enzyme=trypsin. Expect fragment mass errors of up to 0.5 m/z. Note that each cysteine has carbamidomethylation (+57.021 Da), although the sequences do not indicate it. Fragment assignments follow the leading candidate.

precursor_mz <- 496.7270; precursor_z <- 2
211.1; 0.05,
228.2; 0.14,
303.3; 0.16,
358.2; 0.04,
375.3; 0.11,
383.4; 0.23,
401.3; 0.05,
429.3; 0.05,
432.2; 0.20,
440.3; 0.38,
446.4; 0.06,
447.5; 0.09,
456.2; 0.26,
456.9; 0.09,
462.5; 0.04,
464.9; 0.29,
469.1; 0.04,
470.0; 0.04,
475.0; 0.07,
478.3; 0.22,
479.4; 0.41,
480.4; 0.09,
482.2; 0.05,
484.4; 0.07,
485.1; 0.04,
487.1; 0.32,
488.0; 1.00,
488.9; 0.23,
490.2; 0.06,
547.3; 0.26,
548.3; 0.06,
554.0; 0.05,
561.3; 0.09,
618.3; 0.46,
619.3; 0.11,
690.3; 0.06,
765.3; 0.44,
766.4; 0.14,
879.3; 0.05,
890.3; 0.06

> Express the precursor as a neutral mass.
By the relation M = (m/z − 1.00728) × 2, M is 991.439 Da.

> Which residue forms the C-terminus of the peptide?
Arginine, i.e. R.

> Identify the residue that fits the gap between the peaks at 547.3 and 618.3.
For a gap of 71.0, the match is alanine (A), with residue mass 71.0.

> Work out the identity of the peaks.
211.1 = b2-NH3, 228.2 = b2, 303.3 = y2, 358.2 = b3-NH3, 375.3 = b3, 383.4 = y6^2, 429.3 = b4-NH3, 432.2 = y3, 440.3 = y7^2, 446.4 = b4, 488.0 = precursor-H2O^2, 547.3 = y4, 548.3 = y4 isotope, 561.3 = b5, 618.3 = y5, 619.3 = y5 isotope, 690.3 = b6, 765.3 = y6, 766.4 = y6 isotope, 879.3 = y7

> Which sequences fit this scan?
LNM[Oxidation]ADEQR
Confidence: 99%

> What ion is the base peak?
m/z 488.0: precursor-H2O^2, the whole peptide after loss of water.

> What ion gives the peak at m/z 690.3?
mz=690.3; ion=b6; description=the first 6 residues (LNMADE), charge 1+

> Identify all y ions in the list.
y2, y3, y4, y5, y6 and y7.